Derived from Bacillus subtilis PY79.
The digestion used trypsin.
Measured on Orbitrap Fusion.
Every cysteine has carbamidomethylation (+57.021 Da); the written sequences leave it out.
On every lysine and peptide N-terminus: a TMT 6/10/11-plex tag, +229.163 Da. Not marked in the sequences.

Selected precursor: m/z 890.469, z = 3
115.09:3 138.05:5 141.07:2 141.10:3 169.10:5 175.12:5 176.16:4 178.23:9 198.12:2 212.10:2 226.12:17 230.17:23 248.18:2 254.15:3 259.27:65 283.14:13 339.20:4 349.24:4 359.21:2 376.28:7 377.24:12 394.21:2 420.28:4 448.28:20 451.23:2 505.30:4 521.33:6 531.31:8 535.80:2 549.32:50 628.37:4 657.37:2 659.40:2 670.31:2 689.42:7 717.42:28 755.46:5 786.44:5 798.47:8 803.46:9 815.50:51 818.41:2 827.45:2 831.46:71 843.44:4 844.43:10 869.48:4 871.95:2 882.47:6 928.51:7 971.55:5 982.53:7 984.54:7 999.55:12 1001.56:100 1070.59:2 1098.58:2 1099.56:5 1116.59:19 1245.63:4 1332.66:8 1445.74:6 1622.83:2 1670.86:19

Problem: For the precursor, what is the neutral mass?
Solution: Result 2668.385 Da; calc: (m/z − 1.00728) × 3.

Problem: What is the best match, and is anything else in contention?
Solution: FATPANPAPQLSEN[+0.9840]GEPGKER
Est. probability: 99%
Runners-up: n/a

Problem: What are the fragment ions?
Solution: 141.10 int PA-CO, 169.10 int PA, 175.12 y1+, 198.12 int PQ-CO, 212.10 int NP, 226.12 int PQ, 230.17 cleaved tag, 283.14 int PAN, 339.20 int PQL, 349.24 a1+, 377.24 b1+, 394.21 int PAPQ, 420.28 a2+, 448.28 b2+, 451.23 int PANPA, 521.33 a3+, 531.31 b3-H2O+, 549.32 b3+, 628.37 b4-H2O+, 670.31 int PQLSEN[+0.9840], 689.42 a5+, 717.42 b5+, 798.47 y5-NH3+, 803.46 a6+, 815.50 y5+, 831.46 b6+, 928.51 b7+, 971.55 a8+, 982.53 b8-NH3+, 984.54 y7-NH3+, 999.55 b8+, 1001.56 y7+, 1098.58 y8-H2O+, 1099.56 y8-NH3+, 1116.59 y8+, 1245.63 y9+, 1332.66 y10+, 1445.74 y11+, 1670.86 y13+

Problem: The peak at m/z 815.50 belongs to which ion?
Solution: The identity of the m/z 815.50 peak is y5+: the last 5 residues (PGKER), charge 1+.